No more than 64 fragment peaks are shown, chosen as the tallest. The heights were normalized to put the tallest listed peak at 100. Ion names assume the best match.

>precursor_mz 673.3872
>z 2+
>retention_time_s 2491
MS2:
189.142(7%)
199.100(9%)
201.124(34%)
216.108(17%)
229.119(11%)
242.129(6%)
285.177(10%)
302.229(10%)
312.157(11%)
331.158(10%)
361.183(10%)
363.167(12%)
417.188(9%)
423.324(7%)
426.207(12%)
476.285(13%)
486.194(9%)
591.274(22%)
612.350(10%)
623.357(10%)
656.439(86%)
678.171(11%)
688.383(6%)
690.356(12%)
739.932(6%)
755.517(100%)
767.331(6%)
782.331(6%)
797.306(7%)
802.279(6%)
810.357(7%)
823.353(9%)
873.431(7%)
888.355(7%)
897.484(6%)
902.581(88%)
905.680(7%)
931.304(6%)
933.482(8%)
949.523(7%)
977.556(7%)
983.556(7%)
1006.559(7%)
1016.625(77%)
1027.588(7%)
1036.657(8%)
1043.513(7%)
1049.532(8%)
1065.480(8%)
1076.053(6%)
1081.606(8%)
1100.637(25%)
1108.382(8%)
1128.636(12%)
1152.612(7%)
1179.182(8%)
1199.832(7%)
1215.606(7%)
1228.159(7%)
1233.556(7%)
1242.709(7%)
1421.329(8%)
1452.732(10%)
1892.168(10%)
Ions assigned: 656.439 y5, 755.517 y6 +V, 902.581 y7 +F, 1016.625 y8 +N, 229.119 b2 +DI, 591.274 b5 +TNF, 690.356 b6 +V, 1100.637 y9-NH3, 312.157 b3-H2O, 201.124 a2, 363.167 int. TNF
Best match: DITNFVLQLLR[+14.0157]
Confidence in the match: probable
Mods: methylation on R11
Calculated mass: 1344.7765 Da
Precursor mass error: -12.4 ppm
Intensity explained: 52%
Cleavages seen: 5 of 10
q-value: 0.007
Measured neutral mass: 1344.760 Da
Order not shown by the fragments: D1-I2, L7-R11

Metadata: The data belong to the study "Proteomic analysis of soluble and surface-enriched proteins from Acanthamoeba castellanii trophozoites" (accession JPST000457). Sample details: organism: Acanthamoeba castellanii; material: trophozoite cells; method: SDS-PAGE gel bands, nanoESI LC-MS/MS. The protein sample was treated with trypsin for digestion.